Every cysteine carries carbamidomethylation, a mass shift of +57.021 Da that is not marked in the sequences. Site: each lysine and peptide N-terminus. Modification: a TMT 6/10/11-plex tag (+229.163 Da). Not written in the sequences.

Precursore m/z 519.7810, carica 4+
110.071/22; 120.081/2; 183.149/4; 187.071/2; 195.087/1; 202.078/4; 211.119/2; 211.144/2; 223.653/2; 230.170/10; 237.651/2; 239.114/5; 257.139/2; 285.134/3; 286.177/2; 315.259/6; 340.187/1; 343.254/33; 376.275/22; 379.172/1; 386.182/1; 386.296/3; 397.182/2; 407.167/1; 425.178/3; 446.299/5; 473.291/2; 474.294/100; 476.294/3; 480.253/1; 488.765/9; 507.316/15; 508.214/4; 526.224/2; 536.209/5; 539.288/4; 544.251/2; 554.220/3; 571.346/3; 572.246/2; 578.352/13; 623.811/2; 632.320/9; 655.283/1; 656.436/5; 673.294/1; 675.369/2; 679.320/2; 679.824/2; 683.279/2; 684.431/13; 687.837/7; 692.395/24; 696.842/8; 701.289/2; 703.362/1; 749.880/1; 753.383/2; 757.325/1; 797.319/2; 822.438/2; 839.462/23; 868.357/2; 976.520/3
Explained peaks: 376.28 is y1 +K, 507.32 is y2 +M, 578.35 is y3 +A, 692.40 is y4 +N, 839.46 is y5 +F, 976.52 is y6 +H, 488.77 is y6^2, 539.29 is y7^2 +T, 632.32 is y9^2 +GE, 696.84 is y10^2 +E, 753.38 is y11^2 +L, 343.25 is b1 +L, 474.29 is b2 +M, 571.35 is b3 +P, 684.43 is b4 +L, 749.88 is b11^2, 675.37 is y4-NH3, 822.44 is y5-NH3, 480.25 is y6-NH3^2, 623.81 is y9-NH3^2, 687.84 is y10-H2O^2, 315.26 is a1, 446.30 is a2, 656.44 is a4, 183.15 is internal PL-CO, 187.07 is internal EG, 211.12 is internal TH-CO, 211.14 is internal PL, 239.11 is internal TH, 257.14 is internal HF-CO, 285.13 is internal HF, 340.19 is internal PLE, 386.18 is internal THF, 425.18 is internal GETH, 110.07 is H immonium, 120.08 is F immonium, 230.17 is tag ion
Proposed sequence: LMPLEGETHFNAMK, secure, 99%
Mods: only the fixed ones
Formula: C87[13C]8H152N20[15N]2O25S2
Calculated mass: 2075.0949 Da
Mass error: -0.0 ppm
Cleavages seen: 12 of 13
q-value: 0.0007
Neutral mass: 2075.095 Da
Residues whose order the peaks leave open: G6-E7

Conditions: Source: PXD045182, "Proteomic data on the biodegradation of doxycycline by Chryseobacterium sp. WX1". Organism of origin: Chryseobacterium sp. P567. Sample details: strain: WX1; material: cells; time: 24 h; medium: doxycycline degradation medium. The proteins underwent trypsin digestion. Peptides were fragmented with HCD and the spectra were recorded on Orbitrap Exploris 480.